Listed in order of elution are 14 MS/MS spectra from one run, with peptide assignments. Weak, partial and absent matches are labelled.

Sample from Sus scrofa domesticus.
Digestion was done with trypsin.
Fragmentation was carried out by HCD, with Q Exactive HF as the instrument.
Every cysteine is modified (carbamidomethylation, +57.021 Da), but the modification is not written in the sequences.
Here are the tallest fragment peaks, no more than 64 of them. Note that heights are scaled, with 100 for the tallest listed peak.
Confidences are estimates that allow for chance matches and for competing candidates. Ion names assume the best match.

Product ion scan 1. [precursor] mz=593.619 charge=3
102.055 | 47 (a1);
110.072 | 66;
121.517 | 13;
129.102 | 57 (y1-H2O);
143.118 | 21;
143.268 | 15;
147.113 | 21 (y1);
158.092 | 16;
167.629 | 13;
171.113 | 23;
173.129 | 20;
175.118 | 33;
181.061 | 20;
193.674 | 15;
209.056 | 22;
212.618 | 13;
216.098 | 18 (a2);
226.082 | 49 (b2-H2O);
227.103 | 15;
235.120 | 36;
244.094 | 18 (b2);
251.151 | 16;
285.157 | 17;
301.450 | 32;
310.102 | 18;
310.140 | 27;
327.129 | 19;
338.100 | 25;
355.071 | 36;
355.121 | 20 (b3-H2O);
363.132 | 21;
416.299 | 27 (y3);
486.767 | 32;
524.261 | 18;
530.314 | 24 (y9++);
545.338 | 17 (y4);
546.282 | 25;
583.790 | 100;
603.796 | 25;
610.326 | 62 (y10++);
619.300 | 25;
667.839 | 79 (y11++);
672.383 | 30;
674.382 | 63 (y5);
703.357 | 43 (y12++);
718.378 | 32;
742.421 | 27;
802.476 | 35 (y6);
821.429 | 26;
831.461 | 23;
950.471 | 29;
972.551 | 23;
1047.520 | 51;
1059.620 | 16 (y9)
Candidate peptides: {"ENEADCSGLKEELRK with an M+1 precursor": 0.99}
Backbone bonds with an ion: 10 of 14; Observed mass: 1777.835 Da (M+1 peak)

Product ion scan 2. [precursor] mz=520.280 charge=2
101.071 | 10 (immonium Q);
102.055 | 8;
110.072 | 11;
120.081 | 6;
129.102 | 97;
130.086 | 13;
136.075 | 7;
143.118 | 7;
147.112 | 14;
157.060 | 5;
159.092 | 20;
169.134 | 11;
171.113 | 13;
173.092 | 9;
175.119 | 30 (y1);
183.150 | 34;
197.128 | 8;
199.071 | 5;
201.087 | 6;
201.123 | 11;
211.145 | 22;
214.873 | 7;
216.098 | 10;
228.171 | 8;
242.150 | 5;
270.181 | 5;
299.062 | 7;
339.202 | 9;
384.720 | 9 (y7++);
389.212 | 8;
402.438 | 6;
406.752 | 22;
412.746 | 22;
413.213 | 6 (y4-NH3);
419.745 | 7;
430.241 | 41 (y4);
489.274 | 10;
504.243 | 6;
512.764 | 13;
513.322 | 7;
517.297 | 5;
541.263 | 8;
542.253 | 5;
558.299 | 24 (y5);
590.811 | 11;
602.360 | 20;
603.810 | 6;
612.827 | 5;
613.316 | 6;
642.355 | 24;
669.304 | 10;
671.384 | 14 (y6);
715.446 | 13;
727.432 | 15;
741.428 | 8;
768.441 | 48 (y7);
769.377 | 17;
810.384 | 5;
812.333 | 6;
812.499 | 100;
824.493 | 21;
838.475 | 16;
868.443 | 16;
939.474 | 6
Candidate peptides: {"GDVPLQPSAR": 0.90}
Backbone bonds with an ion: 5 of 9; Observed mass: 1038.545 Da

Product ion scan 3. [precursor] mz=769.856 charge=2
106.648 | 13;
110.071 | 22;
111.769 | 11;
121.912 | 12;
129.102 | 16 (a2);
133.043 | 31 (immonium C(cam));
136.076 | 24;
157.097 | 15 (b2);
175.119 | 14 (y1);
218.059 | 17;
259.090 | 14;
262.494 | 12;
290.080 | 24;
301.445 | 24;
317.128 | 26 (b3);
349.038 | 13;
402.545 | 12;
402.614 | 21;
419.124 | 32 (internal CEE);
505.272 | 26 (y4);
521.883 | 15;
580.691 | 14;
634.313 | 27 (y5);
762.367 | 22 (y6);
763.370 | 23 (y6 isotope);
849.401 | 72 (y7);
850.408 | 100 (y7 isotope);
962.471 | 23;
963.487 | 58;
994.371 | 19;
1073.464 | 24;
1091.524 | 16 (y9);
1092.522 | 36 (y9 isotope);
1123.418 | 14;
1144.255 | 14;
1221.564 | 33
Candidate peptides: {"VGCEELSQETQTR with an M+2 precursor": 0.99}
Backbone bonds with an ion: 8 of 12; Observed mass: 1537.697 Da (M+2 peak)

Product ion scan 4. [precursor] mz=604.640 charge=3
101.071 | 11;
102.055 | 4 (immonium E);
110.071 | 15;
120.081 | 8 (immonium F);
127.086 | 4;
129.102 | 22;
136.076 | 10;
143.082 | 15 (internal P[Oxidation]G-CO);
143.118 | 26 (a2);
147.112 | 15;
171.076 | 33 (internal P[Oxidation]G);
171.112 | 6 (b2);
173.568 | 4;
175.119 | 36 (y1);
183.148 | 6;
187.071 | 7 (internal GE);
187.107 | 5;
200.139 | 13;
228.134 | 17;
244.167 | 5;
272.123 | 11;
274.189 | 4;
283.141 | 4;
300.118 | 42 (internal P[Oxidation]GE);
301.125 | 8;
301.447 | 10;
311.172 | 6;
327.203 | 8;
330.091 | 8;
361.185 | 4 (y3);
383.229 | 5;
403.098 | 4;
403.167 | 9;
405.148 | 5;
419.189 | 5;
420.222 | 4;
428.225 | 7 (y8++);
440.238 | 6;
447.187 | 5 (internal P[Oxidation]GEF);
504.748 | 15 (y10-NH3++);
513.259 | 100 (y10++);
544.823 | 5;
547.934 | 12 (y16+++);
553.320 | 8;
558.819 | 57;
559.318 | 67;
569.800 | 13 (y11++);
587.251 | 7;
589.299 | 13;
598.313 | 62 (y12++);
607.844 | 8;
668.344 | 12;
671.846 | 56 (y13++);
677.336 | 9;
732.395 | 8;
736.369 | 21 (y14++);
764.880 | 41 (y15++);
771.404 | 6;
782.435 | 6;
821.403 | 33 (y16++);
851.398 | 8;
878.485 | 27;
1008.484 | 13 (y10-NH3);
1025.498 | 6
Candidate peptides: {"GIP[Oxidation]GEFGLP[Oxidation]GP[Oxidation]AGPRGER": 0.35, "GIP[Oxidation]GEFGLP[Oxidation]GPAGP[Oxidation]RGER": 0.35}
Positional isomers that this scan does not fully resolve.
Observed mass: 1810.898 Da

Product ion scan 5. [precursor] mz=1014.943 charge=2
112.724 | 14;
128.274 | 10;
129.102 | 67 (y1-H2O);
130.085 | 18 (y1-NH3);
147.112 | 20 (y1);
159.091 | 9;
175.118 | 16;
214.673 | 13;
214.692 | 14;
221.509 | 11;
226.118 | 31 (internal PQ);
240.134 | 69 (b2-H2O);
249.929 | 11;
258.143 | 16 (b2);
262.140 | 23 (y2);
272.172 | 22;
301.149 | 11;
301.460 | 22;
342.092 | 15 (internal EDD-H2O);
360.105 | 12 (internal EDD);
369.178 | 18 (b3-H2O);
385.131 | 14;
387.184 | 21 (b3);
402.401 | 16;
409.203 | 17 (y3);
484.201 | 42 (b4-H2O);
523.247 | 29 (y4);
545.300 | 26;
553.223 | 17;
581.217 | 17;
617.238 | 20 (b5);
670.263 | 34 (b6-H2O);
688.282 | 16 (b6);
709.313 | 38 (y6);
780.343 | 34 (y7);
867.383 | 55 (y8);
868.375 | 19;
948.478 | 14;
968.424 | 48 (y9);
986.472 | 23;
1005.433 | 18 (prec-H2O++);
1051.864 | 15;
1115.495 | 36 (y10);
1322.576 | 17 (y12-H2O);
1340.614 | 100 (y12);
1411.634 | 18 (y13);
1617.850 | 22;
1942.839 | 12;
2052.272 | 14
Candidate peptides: {"EKEDDAPQFTSAGENFDK with an M+1 precursor": 0.99}
Backbone bonds with an ion: 13 of 17; Observed mass: 2027.871 Da (M+1 peak)

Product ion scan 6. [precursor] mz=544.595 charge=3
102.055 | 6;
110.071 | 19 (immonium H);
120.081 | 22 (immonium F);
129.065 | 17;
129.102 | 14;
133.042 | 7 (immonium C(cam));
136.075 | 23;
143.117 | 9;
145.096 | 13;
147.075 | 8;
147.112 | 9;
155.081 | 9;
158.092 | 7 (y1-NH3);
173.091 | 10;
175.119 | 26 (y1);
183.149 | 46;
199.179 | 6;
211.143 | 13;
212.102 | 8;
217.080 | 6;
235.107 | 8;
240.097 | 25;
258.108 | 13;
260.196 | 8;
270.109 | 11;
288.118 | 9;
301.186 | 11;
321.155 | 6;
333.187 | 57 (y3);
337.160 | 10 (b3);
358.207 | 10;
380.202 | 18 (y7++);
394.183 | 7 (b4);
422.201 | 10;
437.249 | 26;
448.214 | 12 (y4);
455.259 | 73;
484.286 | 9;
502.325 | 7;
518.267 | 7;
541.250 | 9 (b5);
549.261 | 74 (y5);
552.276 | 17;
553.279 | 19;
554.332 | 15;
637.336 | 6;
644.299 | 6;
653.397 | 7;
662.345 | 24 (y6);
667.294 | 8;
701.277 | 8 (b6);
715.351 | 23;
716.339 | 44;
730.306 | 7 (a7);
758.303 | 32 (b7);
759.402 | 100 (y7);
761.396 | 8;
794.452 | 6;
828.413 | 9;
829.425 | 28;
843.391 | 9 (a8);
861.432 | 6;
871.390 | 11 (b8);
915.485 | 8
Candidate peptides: {"AQHGFCGIPITDTGR with an M+2 precursor": 0.90}
Backbone bonds with an ion: 11 of 14; Observed mass: 1630.763 Da (M+2 peak)

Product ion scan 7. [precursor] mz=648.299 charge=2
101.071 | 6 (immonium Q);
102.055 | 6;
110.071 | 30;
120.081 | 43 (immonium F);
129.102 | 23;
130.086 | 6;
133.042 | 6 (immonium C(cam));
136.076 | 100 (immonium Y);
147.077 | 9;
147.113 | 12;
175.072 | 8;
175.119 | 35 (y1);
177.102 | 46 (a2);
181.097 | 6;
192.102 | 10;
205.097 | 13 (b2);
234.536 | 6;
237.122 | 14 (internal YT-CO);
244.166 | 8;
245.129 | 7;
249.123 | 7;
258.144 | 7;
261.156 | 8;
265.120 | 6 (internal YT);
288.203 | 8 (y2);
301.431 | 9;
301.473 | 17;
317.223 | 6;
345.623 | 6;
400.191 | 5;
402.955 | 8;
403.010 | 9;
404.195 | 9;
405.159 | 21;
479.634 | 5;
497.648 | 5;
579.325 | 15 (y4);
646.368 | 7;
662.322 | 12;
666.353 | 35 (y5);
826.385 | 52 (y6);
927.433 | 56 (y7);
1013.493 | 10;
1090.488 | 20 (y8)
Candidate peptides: {"GFYTCSYQLR with an M+1 precursor": 0.99}
Backbone bonds with an ion: 7 of 9; Observed mass: 1294.583 Da (M+1 peak)

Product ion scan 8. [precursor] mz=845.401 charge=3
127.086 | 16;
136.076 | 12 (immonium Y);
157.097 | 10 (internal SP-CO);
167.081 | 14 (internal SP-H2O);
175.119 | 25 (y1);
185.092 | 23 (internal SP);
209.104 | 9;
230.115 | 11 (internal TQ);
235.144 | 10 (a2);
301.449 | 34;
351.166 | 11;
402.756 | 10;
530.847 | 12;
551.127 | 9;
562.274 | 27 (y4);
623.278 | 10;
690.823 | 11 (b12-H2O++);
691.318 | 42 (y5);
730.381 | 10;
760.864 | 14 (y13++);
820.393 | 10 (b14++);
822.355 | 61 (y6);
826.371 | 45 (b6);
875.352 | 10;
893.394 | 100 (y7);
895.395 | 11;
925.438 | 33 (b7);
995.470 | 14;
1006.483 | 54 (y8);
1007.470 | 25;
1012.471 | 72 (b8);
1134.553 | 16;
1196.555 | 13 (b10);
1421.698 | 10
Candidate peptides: {"VYYREDVSPSTTQLAMECVQR with an M+2 precursor": 0.99}
Backbone bonds with an ion: 10 of 20; Observed mass: 2533.181 Da (M+2 peak)

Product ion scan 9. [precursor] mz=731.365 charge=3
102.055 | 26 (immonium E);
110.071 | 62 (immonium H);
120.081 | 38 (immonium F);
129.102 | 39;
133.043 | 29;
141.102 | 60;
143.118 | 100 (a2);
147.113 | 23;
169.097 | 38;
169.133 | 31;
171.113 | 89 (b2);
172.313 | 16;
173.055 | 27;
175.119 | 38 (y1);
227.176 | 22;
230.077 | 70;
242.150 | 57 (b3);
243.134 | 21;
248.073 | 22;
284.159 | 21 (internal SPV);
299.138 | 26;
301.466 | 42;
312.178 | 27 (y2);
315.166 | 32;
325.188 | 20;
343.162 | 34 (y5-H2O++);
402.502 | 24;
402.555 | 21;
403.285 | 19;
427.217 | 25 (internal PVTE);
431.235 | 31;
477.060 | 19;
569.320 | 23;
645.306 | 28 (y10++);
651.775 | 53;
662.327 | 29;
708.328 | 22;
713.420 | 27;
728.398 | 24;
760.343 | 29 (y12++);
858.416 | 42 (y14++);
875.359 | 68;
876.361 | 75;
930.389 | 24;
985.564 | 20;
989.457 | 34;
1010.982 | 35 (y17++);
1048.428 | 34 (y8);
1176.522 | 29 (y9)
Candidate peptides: {"AVAFSPVTELKEDTDFEHR with an M+1 precursor": 0.99}
Backbone bonds with an ion: 9 of 18; Observed mass: 2191.073 Da (M+1 peak)

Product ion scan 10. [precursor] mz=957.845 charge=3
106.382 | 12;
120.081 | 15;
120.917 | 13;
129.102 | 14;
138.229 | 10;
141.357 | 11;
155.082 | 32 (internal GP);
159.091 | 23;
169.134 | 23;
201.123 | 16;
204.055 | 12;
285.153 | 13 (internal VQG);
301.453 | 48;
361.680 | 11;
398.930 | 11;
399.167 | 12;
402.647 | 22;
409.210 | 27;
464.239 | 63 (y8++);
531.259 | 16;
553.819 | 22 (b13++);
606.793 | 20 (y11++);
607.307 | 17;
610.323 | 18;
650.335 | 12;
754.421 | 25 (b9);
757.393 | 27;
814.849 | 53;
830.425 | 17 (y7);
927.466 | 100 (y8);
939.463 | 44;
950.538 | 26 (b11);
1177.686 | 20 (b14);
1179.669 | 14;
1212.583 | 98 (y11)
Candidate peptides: {"KAVQGGAAAPVVGAVQGPVPGMPPMTQTPR with an M+2 precursor": 0.60}
Observed mass: 2870.513 Da (M+2 peak)

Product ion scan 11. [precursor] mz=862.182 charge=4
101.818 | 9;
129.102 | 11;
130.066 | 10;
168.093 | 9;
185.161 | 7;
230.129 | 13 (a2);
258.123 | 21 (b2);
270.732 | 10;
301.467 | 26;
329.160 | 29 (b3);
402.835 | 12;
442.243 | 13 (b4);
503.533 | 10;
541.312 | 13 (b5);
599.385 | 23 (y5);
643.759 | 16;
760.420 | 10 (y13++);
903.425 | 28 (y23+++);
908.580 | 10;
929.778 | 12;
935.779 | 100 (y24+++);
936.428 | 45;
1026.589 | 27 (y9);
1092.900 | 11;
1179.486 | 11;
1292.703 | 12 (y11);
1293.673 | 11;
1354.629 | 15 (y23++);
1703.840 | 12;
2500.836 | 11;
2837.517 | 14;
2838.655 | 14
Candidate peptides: {"WAALVVPPGEEQSYTCHVQHEGLQEPLTLR with an M+1 precursor": 0.90}
Backbone bonds with an ion: 10 of 29; From protein: MHC class I antigen (SLA-2, A0A7R8RIF5); Protein positions: 272-301; Observed mass: 3444.699 Da (M+1 peak)

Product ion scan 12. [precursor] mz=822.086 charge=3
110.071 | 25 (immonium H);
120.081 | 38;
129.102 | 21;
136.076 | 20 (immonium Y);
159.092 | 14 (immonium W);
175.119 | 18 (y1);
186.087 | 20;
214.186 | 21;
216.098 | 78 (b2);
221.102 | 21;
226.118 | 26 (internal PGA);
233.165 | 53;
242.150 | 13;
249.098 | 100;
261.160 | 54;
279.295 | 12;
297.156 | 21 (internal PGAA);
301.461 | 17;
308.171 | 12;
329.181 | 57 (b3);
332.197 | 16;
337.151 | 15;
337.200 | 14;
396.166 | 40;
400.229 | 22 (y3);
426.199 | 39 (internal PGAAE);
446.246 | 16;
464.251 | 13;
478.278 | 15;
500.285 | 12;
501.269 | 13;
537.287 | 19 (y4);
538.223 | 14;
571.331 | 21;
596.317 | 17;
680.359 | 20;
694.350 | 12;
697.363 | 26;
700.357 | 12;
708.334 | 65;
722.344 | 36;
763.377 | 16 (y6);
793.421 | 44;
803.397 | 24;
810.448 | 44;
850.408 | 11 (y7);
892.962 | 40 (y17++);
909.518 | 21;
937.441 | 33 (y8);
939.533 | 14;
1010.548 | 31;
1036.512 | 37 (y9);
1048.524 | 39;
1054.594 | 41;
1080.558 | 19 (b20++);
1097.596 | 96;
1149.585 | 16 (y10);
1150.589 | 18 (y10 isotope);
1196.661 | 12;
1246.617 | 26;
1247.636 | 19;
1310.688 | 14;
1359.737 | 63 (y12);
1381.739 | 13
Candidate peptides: {"TNLYWPGAAEPLLVSSPEHPQR with an M+2 precursor": 0.99}
Backbone bonds with an ion: 13 of 21; From protein: N-sulfoglucosamine sulfohydrolase (SGSH, A0A8D1R9G2); Protein positions: 286-307; Observed mass: 2463.236 Da (M+2 peak)

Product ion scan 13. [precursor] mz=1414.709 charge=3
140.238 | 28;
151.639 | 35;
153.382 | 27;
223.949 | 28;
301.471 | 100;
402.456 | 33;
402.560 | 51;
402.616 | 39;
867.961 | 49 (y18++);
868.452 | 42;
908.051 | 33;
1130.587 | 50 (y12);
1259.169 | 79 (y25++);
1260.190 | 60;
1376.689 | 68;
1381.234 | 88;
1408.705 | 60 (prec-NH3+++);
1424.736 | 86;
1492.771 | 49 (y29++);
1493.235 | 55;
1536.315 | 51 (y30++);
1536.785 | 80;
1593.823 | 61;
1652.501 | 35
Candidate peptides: {"LPEEWSQ[Deamidated]WLSHSGWPGYVRPLPPPAIEGPAAVAAPAYSR with an M+1 precursor": 0.30, "LPEEWSQWLSHSGWPGYVRPLPPPAIEGPAAVAAPAYSR with an M+2 precursor": 0.30}
Deamidation and a 13C precursor both add about 1 Da.
Observed mass: 4241.105 Da (M+1 peak)

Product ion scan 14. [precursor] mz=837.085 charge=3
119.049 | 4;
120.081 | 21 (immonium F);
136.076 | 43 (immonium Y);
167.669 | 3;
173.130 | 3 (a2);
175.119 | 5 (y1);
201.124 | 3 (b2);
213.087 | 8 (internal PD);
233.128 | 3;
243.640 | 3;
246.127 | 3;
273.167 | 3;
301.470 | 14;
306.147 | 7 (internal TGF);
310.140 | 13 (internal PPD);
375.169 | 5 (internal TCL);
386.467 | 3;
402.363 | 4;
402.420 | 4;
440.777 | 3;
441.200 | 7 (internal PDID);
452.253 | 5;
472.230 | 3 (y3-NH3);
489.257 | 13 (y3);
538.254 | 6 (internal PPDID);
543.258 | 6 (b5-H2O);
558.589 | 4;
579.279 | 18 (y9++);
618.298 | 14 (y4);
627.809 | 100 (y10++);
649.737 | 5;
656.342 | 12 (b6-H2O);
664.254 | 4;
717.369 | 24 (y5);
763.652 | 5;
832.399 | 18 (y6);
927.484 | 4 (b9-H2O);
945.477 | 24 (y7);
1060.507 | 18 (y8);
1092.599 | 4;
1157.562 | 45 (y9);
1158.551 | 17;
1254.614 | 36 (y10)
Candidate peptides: {"LSVTCLITGFYPPDIDVEWQR": 0.90}
Backbone bonds with an ion: 10 of 20; Observed mass: 2508.233 Da